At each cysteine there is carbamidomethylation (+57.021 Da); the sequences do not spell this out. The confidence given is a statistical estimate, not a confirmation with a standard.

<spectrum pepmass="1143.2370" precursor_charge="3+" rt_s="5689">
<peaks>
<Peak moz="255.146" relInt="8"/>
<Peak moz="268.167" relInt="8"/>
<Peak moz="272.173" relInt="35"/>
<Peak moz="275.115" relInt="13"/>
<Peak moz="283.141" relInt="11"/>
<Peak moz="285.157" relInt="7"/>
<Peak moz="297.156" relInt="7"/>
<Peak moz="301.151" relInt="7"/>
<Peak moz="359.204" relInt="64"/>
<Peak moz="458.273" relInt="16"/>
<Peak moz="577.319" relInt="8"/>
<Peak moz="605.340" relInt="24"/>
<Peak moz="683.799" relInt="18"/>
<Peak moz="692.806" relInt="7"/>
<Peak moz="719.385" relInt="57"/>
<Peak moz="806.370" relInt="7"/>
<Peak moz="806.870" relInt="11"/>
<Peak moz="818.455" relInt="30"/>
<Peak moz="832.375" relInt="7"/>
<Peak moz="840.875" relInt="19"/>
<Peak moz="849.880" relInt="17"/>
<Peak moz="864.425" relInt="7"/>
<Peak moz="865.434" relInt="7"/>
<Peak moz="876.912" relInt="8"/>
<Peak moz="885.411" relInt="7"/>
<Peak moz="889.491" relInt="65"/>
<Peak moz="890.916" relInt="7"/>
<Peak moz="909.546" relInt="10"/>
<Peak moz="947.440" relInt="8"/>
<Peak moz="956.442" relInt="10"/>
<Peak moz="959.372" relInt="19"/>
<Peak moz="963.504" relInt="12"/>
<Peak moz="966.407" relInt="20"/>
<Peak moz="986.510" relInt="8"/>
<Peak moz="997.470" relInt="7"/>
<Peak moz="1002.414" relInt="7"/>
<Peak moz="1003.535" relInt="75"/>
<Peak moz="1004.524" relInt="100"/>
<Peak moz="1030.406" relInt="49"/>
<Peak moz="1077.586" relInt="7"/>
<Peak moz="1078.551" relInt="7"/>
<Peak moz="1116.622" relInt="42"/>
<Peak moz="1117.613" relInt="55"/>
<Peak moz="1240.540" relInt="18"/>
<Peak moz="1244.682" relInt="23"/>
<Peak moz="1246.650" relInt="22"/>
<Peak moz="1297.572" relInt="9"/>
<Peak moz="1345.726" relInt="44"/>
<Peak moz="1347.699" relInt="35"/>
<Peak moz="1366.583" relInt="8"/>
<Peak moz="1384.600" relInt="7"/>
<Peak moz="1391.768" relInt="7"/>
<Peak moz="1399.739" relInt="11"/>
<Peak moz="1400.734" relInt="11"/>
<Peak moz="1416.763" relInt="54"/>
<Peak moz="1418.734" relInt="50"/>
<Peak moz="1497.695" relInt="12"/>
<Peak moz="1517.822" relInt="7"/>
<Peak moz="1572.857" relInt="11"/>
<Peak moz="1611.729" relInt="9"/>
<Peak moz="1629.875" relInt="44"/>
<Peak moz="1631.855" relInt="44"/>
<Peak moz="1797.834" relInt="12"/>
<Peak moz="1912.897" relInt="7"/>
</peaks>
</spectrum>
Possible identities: unassigned
Neutral mass: 3426.689 Da

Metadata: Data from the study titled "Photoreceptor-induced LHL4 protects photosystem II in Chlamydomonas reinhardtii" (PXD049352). The sample was prepared from Chlamydomonas reinhardtii. Peptides were generated by digestion with trypsin. What were the spectra measured on? Orbitrap Exploris 480.